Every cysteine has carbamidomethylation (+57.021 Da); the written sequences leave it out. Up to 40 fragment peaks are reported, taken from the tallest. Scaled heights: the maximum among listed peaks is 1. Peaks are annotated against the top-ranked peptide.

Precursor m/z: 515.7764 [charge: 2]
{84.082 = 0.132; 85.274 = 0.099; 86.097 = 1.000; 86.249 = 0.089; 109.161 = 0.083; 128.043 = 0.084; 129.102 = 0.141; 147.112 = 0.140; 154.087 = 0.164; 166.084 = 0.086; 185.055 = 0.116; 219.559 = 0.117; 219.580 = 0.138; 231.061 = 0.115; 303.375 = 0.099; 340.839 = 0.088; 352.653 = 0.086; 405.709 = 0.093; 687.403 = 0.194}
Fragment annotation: no ion series assigned
Candidate: unknown
Measured neutral mass: 1029.538 Da

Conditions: The sample was obtained from Borreliella burgdorferi. Conditions of this sample: strain: B31-5A4; method: Q Exactive.